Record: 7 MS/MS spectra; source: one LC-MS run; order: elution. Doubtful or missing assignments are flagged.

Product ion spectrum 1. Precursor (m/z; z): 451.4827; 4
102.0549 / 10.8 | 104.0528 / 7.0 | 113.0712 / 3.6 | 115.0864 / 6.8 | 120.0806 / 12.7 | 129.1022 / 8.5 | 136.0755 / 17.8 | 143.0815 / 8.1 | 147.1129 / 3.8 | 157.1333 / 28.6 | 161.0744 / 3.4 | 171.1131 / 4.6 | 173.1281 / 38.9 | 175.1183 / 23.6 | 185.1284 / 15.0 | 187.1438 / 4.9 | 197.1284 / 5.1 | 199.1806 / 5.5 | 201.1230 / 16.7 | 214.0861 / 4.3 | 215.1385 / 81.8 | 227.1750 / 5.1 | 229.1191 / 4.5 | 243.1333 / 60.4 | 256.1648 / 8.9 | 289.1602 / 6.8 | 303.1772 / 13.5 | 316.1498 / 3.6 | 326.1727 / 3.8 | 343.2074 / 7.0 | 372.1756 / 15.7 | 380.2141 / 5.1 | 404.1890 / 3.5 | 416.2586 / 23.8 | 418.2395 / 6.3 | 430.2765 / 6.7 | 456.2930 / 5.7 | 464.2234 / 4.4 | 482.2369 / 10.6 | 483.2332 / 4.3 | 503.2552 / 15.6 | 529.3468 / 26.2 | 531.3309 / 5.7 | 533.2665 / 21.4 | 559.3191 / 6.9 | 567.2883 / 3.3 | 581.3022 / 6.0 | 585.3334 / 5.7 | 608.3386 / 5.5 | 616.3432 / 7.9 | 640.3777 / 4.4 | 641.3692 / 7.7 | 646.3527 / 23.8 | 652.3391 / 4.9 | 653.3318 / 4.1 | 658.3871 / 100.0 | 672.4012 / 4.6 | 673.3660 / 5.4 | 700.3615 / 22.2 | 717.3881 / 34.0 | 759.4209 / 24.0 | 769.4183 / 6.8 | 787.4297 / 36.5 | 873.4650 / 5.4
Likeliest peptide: EGNKAVAAGMNPMDLKR via the M+1 peak - 0.80; or something else - 0.20
Precursor neutral mass: 1801.902 Da (M+1 peak)
Annotation:
a1: 102.0549
immonium M: 104.0528
y1: 175.1183
y6++: 380.2141
b5-H2O: 482.2369
y4: 531.3309
b6-H2O: 581.3022
b7-H2O: 652.3391
b7-NH3: 653.3318
y6: 759.4209
y7: 873.4650

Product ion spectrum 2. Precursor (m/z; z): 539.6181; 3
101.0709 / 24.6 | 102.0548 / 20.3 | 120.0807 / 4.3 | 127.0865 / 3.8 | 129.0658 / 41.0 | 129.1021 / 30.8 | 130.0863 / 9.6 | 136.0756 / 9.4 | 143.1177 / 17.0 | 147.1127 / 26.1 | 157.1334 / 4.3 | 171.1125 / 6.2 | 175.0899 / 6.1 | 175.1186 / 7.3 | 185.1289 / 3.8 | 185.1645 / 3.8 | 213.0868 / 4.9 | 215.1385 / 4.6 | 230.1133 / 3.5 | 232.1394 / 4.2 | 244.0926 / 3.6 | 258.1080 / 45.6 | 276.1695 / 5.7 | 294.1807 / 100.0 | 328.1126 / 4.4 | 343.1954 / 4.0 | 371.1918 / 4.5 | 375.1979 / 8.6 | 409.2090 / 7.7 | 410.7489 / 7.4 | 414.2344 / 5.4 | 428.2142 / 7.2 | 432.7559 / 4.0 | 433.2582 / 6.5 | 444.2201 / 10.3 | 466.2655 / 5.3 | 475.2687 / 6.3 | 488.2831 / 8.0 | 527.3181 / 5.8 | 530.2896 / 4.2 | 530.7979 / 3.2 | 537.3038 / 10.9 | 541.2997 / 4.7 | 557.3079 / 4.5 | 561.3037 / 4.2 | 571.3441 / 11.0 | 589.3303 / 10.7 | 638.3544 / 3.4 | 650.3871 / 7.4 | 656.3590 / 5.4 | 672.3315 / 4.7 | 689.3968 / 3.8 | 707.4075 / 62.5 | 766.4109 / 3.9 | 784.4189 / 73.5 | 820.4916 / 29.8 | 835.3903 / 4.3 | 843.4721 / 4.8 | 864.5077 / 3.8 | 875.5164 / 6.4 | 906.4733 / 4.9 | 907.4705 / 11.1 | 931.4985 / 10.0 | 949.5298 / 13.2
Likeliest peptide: KVETLPDDQTLAER via the M+2 peak - 0.70; or something else - 0.30
Precursor neutral mass: 1615.832 Da (M+2 peak)
Annotation:
immonium Q: 101.0709
immonium E: 102.0548
y1: 175.1186
y3: 375.1979
y4: 488.2831
b5: 571.3441
y5: 589.3303
b6-H2O: 650.3871

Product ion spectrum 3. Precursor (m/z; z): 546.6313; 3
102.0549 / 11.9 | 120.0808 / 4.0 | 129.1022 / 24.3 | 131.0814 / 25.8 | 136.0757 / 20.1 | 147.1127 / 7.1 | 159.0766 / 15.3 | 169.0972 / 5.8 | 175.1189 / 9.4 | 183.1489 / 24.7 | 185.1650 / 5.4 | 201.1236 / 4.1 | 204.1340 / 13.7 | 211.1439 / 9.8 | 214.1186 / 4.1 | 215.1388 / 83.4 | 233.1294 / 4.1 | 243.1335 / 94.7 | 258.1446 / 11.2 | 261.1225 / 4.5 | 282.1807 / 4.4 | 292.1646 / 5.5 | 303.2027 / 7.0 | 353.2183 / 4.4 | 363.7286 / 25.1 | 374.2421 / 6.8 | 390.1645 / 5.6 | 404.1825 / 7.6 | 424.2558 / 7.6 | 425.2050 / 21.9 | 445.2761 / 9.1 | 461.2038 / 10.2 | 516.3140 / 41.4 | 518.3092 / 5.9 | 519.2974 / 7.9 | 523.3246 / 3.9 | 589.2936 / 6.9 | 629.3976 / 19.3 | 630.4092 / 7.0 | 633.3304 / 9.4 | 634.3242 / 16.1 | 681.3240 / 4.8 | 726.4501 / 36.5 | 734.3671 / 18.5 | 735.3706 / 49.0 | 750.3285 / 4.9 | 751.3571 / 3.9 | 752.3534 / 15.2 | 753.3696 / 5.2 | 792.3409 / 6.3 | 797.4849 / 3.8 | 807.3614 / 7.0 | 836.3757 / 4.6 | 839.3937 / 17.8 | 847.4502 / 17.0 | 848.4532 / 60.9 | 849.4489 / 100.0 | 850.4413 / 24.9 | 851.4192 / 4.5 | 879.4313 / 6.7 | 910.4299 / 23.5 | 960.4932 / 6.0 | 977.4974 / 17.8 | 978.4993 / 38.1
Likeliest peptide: SAYKPYEAPIAAAVGK via the M+2 peak - 0.99
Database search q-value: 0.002
Precursor neutral mass: 1636.872 Da (M+2 peak)
Annotation:
immonium E: 102.0549
y1-H2O: 129.1022
a2: 131.0814
immonium Y: 136.0757
y1: 147.1127
b2: 159.0766
y2: 204.1340
int(AAA): 214.1186
int(API): 282.1807
y3: 303.2027
int(APIA): 353.2183
y8++: 363.7286
y4: 374.2421
int(PYE): 390.1645
int(PIAAA): 424.2558
y5: 445.2761
int(PYEA): 461.2038
y6: 516.3140
int(PIAAAV): 523.3246
y7: 629.3976
y8: 726.4501
y9: 797.4849
b7: 839.3937
b8: 910.4299

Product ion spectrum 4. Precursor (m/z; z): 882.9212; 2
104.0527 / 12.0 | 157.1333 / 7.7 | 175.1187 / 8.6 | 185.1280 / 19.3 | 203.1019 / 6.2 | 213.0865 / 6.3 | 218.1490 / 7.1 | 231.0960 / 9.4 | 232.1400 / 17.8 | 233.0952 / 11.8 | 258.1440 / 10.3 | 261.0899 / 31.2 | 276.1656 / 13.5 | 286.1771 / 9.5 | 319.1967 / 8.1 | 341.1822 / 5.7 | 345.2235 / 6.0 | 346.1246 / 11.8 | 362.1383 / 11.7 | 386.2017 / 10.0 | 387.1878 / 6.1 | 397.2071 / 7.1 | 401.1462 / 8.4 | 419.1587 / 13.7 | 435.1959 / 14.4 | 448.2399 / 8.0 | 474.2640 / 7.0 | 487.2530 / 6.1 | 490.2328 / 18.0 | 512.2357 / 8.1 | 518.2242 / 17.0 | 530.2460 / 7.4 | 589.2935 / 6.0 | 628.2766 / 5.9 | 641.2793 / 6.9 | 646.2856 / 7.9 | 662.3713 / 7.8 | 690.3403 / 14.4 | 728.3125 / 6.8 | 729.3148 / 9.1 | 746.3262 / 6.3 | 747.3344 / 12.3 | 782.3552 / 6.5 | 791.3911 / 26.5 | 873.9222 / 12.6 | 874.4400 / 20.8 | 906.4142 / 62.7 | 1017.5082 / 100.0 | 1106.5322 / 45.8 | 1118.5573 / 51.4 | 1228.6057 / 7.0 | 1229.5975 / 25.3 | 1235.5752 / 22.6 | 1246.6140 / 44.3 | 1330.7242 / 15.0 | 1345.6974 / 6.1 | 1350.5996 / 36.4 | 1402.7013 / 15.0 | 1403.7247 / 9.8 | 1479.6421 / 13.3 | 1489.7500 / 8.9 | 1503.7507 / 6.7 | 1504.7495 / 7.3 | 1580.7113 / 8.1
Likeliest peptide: METGVQTPEETLETAK via the M+1 peak - 0.99
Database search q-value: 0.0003
Precursor neutral mass: 1763.828 Da (M+1 peak)
Annotation:
immonium M: 104.0527
int(ET-CO): 203.1019
int(ET-H2O): 213.0865
y2: 218.1490
int(ET): 231.0960
a2: 233.0952
int(TGV): 258.1440
b2: 261.0899
y3: 319.1967
b3: 362.1383
int(TGVQ): 386.2017
int(ETGV): 387.1878
b4-H2O: 401.1462
b4: 419.1587
y4: 448.2399
a5: 490.2328
b5: 518.2242
b6-H2O: 628.2766
b6: 646.2856
y6: 662.3713
b7: 747.3344
y9: 1017.5082
y10: 1118.5573
y11-H2O: 1228.6057
y11-NH3: 1229.5975
y11: 1246.6140
y13: 1402.7013
y14: 1503.7507
y14 M+1: 1504.7495

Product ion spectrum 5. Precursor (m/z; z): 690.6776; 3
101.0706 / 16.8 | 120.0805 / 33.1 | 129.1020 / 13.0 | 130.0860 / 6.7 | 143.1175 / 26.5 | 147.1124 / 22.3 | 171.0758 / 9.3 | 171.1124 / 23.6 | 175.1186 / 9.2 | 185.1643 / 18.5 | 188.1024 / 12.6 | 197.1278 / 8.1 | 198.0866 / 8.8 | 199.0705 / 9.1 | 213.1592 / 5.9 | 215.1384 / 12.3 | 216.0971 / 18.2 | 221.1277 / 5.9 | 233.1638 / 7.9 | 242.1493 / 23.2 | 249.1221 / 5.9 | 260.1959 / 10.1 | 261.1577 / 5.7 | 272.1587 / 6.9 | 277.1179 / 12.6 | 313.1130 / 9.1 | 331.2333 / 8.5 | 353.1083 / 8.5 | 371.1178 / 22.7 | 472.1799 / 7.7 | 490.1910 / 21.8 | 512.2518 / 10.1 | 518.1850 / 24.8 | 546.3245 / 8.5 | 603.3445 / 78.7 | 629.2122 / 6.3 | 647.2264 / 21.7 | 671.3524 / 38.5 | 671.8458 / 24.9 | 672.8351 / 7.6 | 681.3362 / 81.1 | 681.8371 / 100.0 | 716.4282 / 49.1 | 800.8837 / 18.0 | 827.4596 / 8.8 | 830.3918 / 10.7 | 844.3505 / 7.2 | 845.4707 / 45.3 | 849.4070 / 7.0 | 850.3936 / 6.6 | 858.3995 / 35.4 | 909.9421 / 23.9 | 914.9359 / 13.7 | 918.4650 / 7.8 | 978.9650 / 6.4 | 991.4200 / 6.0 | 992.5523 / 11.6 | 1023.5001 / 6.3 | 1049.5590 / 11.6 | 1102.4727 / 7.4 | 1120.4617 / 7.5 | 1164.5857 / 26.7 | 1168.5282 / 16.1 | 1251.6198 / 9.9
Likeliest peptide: AGLIDGSDPNGLN[+0.9840]GATGDLRR - 0.70; or AGLIDGSDPN[+0.9840]GLNGATGDLRR - 0.15; or something else - 0.15
Precursor neutral mass: 2069.011 Da
Annotation (first sequence):
a2: 101.0706
y1: 175.1186
b3: 242.1493
y13++: 671.3524
y16++: 800.8837
y8-H2O: 827.4596
y8: 845.4707
y17-H2O++: 849.4070
y17++: 858.3995
y18++: 914.9359

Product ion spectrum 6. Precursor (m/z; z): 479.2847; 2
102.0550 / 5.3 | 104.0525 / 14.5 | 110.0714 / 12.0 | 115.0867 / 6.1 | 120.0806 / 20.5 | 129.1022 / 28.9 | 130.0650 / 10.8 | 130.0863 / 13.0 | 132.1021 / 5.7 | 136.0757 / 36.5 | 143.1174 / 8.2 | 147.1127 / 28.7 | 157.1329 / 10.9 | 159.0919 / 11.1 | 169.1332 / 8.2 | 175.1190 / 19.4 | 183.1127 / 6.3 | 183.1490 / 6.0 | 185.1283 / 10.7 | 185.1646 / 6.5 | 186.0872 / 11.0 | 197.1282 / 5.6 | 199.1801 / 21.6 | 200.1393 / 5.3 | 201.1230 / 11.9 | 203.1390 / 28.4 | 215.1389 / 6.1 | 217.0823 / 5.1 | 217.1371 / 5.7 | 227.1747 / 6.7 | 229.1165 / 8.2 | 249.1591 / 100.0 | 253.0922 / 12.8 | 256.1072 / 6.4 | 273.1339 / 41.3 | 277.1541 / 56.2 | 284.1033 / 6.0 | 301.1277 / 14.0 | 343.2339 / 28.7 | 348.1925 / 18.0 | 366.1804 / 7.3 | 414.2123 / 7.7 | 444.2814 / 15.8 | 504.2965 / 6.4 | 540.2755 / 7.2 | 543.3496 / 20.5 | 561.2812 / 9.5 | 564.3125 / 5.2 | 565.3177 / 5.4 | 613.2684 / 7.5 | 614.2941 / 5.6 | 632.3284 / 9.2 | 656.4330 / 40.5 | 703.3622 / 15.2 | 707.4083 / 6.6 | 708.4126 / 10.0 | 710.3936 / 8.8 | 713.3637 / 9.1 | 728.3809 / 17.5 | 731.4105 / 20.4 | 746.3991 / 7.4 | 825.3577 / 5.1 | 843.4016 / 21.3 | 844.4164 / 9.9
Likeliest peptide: NWLVTPVK via the M+1 peak - 0.99
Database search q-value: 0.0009
Precursor neutral mass: 956.555 Da (M+1 peak)
Annotation:
y1-H2O: 129.1022
y1-NH3: 130.0863
y1: 147.1127
immonium W: 159.0919
a2: 273.1339
b2-NH3: 284.1033
b2: 301.1277
y3: 343.2339
b3: 414.2123
y4: 444.2814
y5: 543.3496
y6: 656.4330

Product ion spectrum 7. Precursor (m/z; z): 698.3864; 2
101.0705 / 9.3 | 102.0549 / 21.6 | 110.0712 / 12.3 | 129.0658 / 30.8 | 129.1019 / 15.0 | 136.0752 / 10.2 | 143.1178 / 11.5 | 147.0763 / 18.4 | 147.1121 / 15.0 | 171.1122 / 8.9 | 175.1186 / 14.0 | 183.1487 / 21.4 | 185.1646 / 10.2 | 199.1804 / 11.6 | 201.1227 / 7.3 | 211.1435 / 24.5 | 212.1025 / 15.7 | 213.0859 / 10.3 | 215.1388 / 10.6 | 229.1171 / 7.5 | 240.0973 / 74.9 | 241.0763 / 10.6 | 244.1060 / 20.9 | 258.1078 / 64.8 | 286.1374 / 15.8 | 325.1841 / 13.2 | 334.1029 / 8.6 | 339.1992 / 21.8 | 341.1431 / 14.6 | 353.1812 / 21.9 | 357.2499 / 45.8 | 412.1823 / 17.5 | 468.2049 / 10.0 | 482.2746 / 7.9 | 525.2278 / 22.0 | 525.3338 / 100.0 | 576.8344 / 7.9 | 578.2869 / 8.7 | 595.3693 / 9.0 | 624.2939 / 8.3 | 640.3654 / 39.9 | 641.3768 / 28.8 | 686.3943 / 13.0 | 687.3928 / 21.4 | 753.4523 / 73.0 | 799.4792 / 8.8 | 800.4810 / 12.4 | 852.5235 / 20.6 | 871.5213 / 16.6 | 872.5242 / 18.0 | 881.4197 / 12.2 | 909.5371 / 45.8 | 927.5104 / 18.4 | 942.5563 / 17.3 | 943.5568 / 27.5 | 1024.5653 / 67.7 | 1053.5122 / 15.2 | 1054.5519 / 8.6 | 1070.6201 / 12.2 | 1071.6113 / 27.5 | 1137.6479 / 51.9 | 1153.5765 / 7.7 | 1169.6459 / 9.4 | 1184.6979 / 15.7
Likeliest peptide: EQLDGVIDPAPLK via the M+1 peak - 0.99
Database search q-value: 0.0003
Precursor neutral mass: 1394.758 Da (M+1 peak)
Annotation:
immonium Q: 101.0705
a1: 102.0549
y1-H2O: 129.1019
y1: 147.1121
int(PL-CO): 183.1487
int(LD-CO): 201.1227
int(PL): 211.1435
int(DP): 213.0859
int(LD): 229.1171
b2-H2O: 240.0973
b2: 258.1078
int(LDG): 286.1374
b3-H2O: 353.1812
y3: 357.2499
b4-H2O: 468.2049
b5-H2O: 525.2278
y5: 525.3338
b6-H2O: 624.2939
y6: 640.3654
y7: 753.4523
y8: 852.5235
y9: 909.5371
y10: 1024.5653
y11: 1137.6479

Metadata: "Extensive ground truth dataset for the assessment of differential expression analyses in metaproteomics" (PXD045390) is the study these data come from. The protein sample was treated with trypsin for digestion. Instrument and fragmentation method: Orbitrap Exploris 480, HCD.